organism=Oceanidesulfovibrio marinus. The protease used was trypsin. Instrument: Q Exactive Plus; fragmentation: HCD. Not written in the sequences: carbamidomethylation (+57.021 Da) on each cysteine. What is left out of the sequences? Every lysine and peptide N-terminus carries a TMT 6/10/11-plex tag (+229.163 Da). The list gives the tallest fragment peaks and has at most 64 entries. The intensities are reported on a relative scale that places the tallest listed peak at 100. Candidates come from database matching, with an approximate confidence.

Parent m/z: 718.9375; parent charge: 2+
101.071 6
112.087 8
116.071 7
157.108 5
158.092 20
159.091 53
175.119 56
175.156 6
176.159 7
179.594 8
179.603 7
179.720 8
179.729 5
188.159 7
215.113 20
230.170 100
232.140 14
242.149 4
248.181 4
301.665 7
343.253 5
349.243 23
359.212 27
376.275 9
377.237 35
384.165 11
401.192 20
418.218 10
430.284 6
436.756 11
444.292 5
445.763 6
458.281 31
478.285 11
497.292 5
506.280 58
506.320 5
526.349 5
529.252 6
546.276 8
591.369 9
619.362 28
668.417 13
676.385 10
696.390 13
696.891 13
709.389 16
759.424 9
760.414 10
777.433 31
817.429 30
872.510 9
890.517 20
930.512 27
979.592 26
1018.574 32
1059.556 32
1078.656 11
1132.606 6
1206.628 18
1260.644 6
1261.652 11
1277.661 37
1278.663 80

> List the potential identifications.
EVPLPVEVIGR - 99%

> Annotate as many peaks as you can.
112.087 = R-NH3 immonium | 157.108 = y1-H2O+ | 158.092 = y1-NH3+ | 175.119 = y1+ | 215.113 = y2-NH3+ | 230.170 = whole tag | 232.140 = y2+ | 359.212 = b1+ | 430.284 = a2+ | 444.292 = y4+ | 458.281 = b2+ | 668.417 = b4+ | 979.592 = y9+ | 1078.656 = y10+

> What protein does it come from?
Molybdenum-pterin-binding protein (DQK91_11315, A0A6P1ZGM8), residues 131 to 141.

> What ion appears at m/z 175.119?
It is y1+ at m/z 175.119: the last residue (R), charge 1+.